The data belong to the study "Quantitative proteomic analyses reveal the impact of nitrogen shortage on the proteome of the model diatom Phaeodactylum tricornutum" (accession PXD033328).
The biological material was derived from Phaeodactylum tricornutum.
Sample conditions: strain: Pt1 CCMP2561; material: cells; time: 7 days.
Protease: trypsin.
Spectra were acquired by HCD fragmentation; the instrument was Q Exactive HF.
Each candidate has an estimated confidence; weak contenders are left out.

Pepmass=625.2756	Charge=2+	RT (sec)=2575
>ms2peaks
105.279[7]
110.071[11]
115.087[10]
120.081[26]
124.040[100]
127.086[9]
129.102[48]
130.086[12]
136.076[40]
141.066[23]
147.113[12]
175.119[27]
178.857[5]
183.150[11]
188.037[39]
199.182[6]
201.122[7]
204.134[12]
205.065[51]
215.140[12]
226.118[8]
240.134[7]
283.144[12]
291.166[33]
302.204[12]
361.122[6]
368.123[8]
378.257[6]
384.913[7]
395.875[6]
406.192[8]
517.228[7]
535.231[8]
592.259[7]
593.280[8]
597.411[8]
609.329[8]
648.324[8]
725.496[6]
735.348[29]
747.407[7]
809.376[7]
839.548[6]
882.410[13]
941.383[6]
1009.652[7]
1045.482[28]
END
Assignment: GM[Oxidation]YFSLEDSGK 99%
Molecular formula: C54H80N12O20S | Mass error: +2.7 ppm | Matched intensity: 51% | Cleavages seen: 9 of 10 | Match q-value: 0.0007 | From protein: Malic enzyme (PTTT1_LOCUS10536, A0A8J9T0Z8) | Residues whose order the peaks leave open: G1-M2
Fragment ions: 120.081 -> imm F; 129.102 -> y(1)-H2O; 130.086 -> y(1)-NH3; 136.076 -> imm Y; 141.066 -> b(2)-CH4SO; 147.113 -> y(1); 201.122 -> int SL; 204.134 -> y(2); 205.065 -> b(2); 291.166 -> y(3); 368.123 -> b(3); 406.192 -> y(4); 517.228 -> y(5)-H2O; 535.231 -> y(5); 648.324 -> y(6); 735.348 -> y(7); 882.410 -> y(8); 941.383 -> b(8)-H2O; 1045.482 -> y(9)